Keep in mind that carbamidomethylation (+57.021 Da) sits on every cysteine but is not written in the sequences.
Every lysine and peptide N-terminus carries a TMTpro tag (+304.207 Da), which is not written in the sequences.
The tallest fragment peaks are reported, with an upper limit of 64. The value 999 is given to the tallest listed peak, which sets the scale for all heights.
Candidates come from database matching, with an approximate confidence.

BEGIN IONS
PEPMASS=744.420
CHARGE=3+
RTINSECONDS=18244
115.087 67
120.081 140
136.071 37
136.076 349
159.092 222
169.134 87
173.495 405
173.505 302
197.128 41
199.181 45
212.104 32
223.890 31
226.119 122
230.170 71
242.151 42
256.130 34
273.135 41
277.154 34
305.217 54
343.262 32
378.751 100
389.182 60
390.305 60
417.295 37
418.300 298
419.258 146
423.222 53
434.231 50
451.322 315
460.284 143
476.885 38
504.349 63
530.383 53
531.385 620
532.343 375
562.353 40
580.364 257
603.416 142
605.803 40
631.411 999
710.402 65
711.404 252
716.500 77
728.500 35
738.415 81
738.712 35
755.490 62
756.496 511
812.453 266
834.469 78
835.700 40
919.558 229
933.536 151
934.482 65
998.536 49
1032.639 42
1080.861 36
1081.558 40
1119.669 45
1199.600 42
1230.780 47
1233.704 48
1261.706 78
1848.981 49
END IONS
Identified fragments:
ion	m/z
y1 +K	451.322
y2 +E	580.364
y3 +M	711.404
y4 +T	812.453
y5 +W	998.536
y7 +SN	1199.600
b1 +I	418.300
b2 +L	531.385
b4 +PQ	756.496
b5 +Y	919.558
b6 +L	1032.639
b7 +S	1119.669
b8 +N	1233.704
y2-18	562.353
a1	390.305
a4	728.500
p-18(3+)	738.415
internal PQ	226.119
internal YL	277.154
internal PQY	389.182
imm(Y)	136.076
imm(W)	159.092
cleaved tag	305.217
Call: ILPQYLSNWTMEK [secure, 99%]
Mods: only the fixed ones | Formula: C91[13C]14H165N19[15N]4O27S | Calculated monoisotopic mass: 2230.2317 Da | Explained intensity: 47% | Source protein: Apoptosis-inducing factor 1, mitochondrial (Aifm1, Q9Z0X1) | Protein's organism: Mus musculus | Observed mass: 2230.238 Da | Order not shown by the fragments: P3-Q4

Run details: The biological material was derived from Mus musculus. Proteolytic enzyme: trypsin. Peptides were fragmented with HCD and the spectra were recorded on Orbitrap Fusion.